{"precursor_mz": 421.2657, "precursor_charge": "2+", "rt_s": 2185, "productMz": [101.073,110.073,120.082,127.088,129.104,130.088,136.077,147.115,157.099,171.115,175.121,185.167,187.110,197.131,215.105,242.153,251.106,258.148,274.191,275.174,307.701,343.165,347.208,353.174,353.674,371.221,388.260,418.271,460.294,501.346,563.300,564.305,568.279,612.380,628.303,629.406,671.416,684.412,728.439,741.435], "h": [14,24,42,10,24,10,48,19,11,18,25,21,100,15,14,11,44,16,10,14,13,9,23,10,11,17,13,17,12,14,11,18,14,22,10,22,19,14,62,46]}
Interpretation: LGGPVSIAK
Conf.: 99%
Modified residues: none | Explained intensity: 21% | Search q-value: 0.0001 | Precursor neutral mass: 840.517 Da
Peaks accounted for: 147.115 (y1) | 418.271 (y4) | 307.701 (y6^2+) | 671.416 (y7) | 728.439 (y8) | 171.115 (b2) | 129.104 (y1-H2O) | 130.088 (y1-NH3)
Likely interfering peptide: DVQLIQK (2+), giving 215.105 (b2) | 275.174 (y2) | 343.165 (b3) | 388.260 (y3) | 501.346 (y4) | 629.406 (y5)

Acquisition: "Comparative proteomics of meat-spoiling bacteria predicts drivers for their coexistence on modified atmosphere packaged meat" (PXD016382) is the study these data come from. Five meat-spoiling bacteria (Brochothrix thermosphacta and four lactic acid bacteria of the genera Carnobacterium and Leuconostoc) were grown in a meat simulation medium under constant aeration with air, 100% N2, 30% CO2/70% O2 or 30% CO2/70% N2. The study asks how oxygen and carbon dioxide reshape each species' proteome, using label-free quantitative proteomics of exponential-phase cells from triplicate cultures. Experimental condition: material: bacterial cells; medium: meat simulation medium; time: exponential growth phase. The protease used was trypsin. Setup: Q Exactive HF-X, HCD.